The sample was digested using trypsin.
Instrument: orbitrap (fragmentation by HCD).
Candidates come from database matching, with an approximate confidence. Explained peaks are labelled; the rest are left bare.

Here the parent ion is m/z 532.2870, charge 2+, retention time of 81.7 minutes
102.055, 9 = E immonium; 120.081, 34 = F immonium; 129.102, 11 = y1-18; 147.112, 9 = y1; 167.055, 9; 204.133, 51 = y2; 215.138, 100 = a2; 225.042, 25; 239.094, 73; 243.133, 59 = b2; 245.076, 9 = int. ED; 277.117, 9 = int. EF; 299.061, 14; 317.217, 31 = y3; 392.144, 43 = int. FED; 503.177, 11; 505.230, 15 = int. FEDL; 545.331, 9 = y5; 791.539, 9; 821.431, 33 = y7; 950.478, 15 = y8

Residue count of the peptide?
9 residues in total.

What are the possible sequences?
IEFEDLIGK
ID confidence: 99%
Close rivals: none

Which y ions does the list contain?
y1, y2, y3, y5, y7 and y8.

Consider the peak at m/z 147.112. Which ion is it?
The peak at m/z 147.112 is the ion y1, which here means the last residue (K), charge 1+.

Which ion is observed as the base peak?
The peak at m/z 215.138 belongs to a2, i.e. the first 2 residues (IE), charge 1+, minus CO.

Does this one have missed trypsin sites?
No missed cleavages.